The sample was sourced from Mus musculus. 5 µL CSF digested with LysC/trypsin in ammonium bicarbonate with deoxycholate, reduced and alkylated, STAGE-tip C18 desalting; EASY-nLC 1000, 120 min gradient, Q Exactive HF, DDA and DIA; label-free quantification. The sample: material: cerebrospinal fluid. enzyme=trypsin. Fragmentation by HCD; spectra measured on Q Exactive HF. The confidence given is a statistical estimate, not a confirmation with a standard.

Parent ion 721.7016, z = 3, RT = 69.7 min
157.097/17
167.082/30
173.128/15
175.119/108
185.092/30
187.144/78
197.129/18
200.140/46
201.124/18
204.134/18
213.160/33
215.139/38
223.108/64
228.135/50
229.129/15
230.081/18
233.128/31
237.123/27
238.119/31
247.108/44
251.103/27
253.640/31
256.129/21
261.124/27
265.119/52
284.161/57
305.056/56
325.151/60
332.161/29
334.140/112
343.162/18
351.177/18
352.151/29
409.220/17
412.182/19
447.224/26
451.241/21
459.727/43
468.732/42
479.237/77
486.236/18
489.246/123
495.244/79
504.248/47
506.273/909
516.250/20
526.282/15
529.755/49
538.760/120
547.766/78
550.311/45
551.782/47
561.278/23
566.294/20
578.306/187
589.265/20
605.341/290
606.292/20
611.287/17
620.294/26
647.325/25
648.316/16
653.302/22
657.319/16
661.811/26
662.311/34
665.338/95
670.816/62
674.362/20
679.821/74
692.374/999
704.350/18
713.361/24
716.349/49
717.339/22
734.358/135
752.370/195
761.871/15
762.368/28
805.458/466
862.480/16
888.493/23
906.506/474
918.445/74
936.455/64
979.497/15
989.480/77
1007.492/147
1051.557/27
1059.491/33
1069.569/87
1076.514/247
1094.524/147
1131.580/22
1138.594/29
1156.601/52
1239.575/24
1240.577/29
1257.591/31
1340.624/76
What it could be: {"NLNHVSSPSASYTLSVPYAR": "secure"}
Monoisotopic mass: 2162.0756 Da
Precursor error: +3.4 ppm
Share of listed intensity explained: 91%
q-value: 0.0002
Source protein: Phosphatidylinositol-glycan-specific phospholipase D (Gpld1, O70362)
Protein positions: 358-377
Order taken from the database: N1-L2, N3-H4, P8-S9, Y18-A19
Identified fragments: 175.119 = y1 | 409.220 = y3 | 506.273 = y4 | 253.640 = y4^2 | 605.341 = y5 | 692.374 = y6 | 805.458 = y7 | 906.506 = y8 | 1069.569 = y9 | 1156.601 = y10 | 228.135 = b2 | 479.237 = b4 | 578.306 = b5 | 665.338 = b6 | 752.370 = b7 | 936.455 = b9 | 468.732 = b9^2 | 1007.492 = b10 | 504.248 = b10^2 | 1094.524 = b11 | 547.766 = b11^2 | 1257.591 = b12 | 679.821 = b13^2 | 229.129 = y2-NH3 | 489.246 = y4-NH3 | 674.362 = y6-H2O | 888.493 = y8-H2O | 1051.557 = y9-H2O | 526.282 = y9-H2O^2 | 1138.594 = y10-H2O | 325.151 = b3-NH3 | 561.278 = b5-NH3 | 647.325 = b6-H2O | 648.316 = b6-NH3 | 734.358 = b7-H2O | 918.445 = b9-H2O | 459.727 = b9-H2O^2 | 989.480 = b10-H2O | 495.244 = b10-H2O^2 | 1076.514 = b11-H2O | 538.760 = b11-H2O^2 | 1239.575 = b12-H2O | 620.294 = b12-H2O^2 | 1340.624 = b13-H2O | 670.816 = b13-H2O^2 | 200.140 = a2 | 451.241 = a4 | 550.311 = a5 | 979.497 = a10 | 157.097 = int SP-CO | 167.082 = int SP-H2O | 173.128 = int LS-CO | 185.092 = int SP | 187.144 = int TL-CO | 197.129 = int VP | 201.124 = int LS | 215.139 = int TL | 223.108 = int SY-CO | 233.128 = int PY-CO | 237.123 = int YT-CO | 238.119 = int PSA-H2O | 247.108 = int YT-H2O | 251.103 = int SY | 256.129 = int PSA | 261.124 = int PY | 265.119 = int YT | 284.161 = int SVP | 332.161 = int PYA | 334.140 = int SYT-H2O | 343.162 = int SPSA | 351.177 = int NHV | 352.151 = int SYT | 447.224 = int SVPY | 1240.577 = b12-H2O iso1